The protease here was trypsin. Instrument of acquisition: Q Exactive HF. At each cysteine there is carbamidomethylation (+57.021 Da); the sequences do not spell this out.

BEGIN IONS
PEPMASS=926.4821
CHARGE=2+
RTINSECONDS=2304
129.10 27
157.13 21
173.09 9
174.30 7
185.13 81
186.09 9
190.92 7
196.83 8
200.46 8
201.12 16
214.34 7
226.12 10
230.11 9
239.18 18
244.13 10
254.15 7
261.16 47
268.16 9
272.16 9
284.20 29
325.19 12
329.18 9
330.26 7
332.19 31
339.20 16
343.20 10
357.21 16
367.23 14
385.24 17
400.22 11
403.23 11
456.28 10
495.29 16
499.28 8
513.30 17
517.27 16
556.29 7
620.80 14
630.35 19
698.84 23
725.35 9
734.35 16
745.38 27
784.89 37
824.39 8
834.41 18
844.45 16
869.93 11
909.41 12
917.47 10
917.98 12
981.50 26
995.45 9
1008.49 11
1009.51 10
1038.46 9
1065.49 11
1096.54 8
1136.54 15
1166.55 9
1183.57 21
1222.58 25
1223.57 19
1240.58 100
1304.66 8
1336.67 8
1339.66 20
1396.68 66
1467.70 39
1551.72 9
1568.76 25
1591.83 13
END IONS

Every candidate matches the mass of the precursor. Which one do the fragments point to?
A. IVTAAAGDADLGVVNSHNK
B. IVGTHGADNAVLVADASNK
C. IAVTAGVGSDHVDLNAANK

Option C. Matched b and y ions per candidate: 9 for A, 3 for B and 28 for C.

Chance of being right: 99%
Fragment annotation:
129.10	y1-H2O
157.13	a2
173.09	int. TA
185.13	b2
186.09	int. NA
201.12	int. VT
230.11	int. TAG
244.13	y2-NH3
254.15	int. AVT-H2O
261.16	y2
272.16	int. AVT
284.20	b3
329.18	int. VTAG
332.19	y3
343.20	int. AVTA
367.23	b4-H2O
385.24	b4
403.23	y4
456.28	b5
495.29	b6-H2O
513.30	b6
517.27	y5
620.80	y12(2+)
630.35	y6
698.84	y14(2+)
725.35	y15-H2O(2+)
734.35	y15(2+)
745.38	y7
784.89	y16(2+)
834.41	y17(2+)
844.45	y8
869.93	y18(2+)
917.47	p-H2O(2+)
917.98	p-NH3(2+)
981.50	y9
1096.54	y10
1166.55	y11-NH3
1183.57	y11
1222.58	b13
1223.57	y12-NH3
1240.58	y12
1339.66	y13
1396.68	y14
1467.70	y15
1551.72	y16-NH3
1568.76	y16
1591.83	b17